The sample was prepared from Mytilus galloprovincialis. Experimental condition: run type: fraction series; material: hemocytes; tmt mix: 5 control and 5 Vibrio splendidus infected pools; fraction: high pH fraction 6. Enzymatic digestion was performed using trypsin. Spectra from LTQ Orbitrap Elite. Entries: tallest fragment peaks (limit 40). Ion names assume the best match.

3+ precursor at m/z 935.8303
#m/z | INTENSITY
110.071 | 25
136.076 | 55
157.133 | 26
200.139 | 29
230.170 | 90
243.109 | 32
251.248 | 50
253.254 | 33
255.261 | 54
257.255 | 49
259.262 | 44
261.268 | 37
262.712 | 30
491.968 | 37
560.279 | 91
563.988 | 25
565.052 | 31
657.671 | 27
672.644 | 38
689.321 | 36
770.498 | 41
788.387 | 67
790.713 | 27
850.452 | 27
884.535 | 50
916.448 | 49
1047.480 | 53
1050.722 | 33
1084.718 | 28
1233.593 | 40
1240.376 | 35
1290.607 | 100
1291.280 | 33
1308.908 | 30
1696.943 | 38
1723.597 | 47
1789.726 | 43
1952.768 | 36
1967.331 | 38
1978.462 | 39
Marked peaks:
560.279	y(5)
689.321	y(6) +E
788.387	y(7) +V
916.448	y(8) +Q
1047.480	y(9) +M
1233.593	y(11) +SV
1290.607	y(12) +G
770.498	b(5)
884.535	b(6) +N
157.133	a(2)
136.076	Imm-Y
230.170	cleaved tag
Ranking:
  AIDK(+229.16)LNQYNLLGSVMQVEPSNSR 90%
Modified residues: a TMT 6/10/11-plex tag on K4; Calculated monoisotopic mass: 2804.4694 Da; Explained intensity: 41%; Backbone bonds with an ion: 9 of 22; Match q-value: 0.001; Protein: Insulin-like growth factor 2 mRNA-binding protein 1 (MGAL_10B074132, A0A8B6DGX5); Measured neutral mass: 2804.469 Da